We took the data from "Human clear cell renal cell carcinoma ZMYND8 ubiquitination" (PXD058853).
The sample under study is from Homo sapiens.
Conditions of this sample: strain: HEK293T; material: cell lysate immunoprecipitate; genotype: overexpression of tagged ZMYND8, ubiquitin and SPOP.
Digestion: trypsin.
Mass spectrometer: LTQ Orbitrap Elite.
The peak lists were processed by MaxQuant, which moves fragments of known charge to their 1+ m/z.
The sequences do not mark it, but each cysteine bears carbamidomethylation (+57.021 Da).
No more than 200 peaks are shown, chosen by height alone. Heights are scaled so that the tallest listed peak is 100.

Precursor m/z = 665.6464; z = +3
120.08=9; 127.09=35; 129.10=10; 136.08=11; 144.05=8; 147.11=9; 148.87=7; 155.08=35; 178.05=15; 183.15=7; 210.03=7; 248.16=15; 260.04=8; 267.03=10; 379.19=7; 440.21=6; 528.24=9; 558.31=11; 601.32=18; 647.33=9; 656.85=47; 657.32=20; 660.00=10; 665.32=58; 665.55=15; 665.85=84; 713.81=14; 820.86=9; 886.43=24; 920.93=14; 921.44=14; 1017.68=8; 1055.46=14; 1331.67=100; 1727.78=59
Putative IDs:
1) GPISTINPCPPCKECHK - high, 90%
Calculated monoisotopic mass: 1993.9172 Da
Precursor mass error: +0.1 ppm
Intensity explained: 28%
Bond coverage: 6 of 16
Neutral mass: 1993.917 Da
Cleavage: one end was not made by the enzyme
Residues whose order the peaks leave open: G1-P2, T5-I6, N7-C9, P10-H16
Peak assignments: y1 (147.11) | y8 (1055.46) | y8(2+) (528.24) | y11(2+) (713.81) | y13(2+) (820.86) | y14 (1727.78) | y15(2+) (920.93) | b2 (155.08) | y1-H2O (129.10) | a2 (127.09)